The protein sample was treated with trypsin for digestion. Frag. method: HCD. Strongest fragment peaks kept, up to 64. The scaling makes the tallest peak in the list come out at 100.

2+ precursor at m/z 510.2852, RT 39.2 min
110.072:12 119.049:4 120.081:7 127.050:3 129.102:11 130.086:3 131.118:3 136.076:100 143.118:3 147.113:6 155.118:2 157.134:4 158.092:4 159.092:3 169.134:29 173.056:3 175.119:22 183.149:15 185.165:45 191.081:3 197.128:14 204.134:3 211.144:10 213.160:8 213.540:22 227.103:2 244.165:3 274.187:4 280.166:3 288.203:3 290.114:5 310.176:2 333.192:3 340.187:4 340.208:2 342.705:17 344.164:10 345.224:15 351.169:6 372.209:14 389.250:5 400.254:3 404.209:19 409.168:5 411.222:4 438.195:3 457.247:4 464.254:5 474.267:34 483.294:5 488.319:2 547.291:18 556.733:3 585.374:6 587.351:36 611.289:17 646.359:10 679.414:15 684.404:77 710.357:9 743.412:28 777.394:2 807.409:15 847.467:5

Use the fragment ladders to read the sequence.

Precursor record: m/z 510.2852 | charge 2+ | neutral mass 1018.556 Da.

y ions, from the C-terminus, starting at water plus a proton (19.018):
y1 147.113: +128.095 = K
y2 204.134: +57.021 = G
y3 351.169: +147.035 = M(+15.99)
y4 464.254: +113.085 = L/I
y5 611.289: +147.035 = M(+15.99)
y6 710.357: +99.068 = V
y7 807.409: +97.052 = P
Taking the last y ion from MH+ leaves 212.15 = possibly L/I + V (order not shown)

These steps get as far as [212.15 Da]PVM(ox)LM(ox)GK, leaving the gaps open. Each L may be isoleucine.

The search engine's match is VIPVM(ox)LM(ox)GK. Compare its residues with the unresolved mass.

VI weighs 212.152, for the gap of 212.15.
The whole peptide comes to 1018.556 Da, against 1018.556 measured.

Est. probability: 0.99
Peak annotations: 147.11 is y1+, 204.13 is y2+, 351.17 is y3+, 464.25 is y4+, 611.29 is y5+, 710.36 is y6+, 807.41 is y7+, 404.21 is y7++, 213.16 is b2+, 129.10 is y1-H2O+, 130.09 is y1-NH3+, 400.25 is y4-CH4SO+, 547.29 is y5-CH4SO+, 646.36 is y6-CH4SO+, 743.41 is y7-CH4SO+, 372.21 is y7-CH4SO++, 185.17 is a2+
Probable co-eluting peptide: GDYPLEAVR (2+), giving 173.06 is b2+, 175.12 is y1+, 274.19 is y2+, 345.22 is y3+, 474.27 is y4+, 587.35 is y5+, 684.40 is y6+, 847.47 is y7+